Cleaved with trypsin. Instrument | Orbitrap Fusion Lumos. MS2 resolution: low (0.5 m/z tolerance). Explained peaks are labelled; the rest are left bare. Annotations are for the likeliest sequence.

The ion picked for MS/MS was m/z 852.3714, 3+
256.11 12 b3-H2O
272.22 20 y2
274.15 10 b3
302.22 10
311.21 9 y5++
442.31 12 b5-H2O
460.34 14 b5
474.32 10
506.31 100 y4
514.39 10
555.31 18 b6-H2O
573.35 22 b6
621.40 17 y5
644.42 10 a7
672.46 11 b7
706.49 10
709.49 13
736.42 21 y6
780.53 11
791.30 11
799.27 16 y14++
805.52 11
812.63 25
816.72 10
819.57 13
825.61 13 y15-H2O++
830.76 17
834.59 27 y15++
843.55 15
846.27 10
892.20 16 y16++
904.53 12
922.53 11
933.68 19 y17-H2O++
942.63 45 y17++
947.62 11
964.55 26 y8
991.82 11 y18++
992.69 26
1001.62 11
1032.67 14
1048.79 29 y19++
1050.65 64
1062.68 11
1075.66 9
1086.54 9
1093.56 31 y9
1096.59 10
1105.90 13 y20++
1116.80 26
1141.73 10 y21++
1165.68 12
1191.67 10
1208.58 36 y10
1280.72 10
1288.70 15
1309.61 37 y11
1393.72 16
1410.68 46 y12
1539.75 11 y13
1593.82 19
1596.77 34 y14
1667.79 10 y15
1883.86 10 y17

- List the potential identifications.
  GTDADLVTDAGETTDEIDDDPHPR
Match confidence: very high
Other contenders: -

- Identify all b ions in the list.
  b3, b5, b6 and b7.

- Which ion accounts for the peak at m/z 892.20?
  Ion: y16++. m/z: 892.20. Corresponds to the last 16 residues (DAGETTDEIDDDPHPR), charge 2+.